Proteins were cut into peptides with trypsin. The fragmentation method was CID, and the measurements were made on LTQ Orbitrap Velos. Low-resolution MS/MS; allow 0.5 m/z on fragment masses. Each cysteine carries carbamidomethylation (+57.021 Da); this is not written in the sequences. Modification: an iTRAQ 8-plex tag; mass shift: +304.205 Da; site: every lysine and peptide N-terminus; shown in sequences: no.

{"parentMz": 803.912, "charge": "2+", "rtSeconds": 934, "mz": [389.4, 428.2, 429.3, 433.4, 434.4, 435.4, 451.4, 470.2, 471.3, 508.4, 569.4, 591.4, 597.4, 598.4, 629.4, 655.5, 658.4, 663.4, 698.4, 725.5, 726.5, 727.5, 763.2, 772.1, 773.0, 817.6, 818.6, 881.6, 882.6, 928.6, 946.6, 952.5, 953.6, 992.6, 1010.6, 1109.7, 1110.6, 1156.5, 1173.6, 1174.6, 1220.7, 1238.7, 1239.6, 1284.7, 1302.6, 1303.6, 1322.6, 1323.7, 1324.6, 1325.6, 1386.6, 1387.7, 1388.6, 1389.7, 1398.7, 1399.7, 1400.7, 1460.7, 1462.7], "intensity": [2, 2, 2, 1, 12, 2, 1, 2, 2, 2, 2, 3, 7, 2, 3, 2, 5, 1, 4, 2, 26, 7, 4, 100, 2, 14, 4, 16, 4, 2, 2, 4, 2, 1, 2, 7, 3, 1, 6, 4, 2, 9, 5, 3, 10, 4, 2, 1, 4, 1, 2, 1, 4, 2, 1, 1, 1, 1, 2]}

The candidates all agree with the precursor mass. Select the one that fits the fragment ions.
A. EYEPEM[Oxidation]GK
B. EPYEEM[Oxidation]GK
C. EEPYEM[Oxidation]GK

The answer is A. For the b and y ions, the match counts are 11 for A, 7 for B and 7 for C.

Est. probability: 0.99
Annotation: 434.4 = b1+, 435.4 = b1+ iso1, 451.4 = y1+, 508.4 = y2+, 597.4 = b2+, 598.4 = b2+ iso1, 655.5 = y3+, 698.4 = a3+, 726.5 = b3+, 727.5 = b3+ iso1, 881.6 = y5+, 882.6 = y5+ iso1, 952.5 = b5+, 953.6 = b5+ iso1, 1173.6 = y7+, 1174.6 = y7+ iso1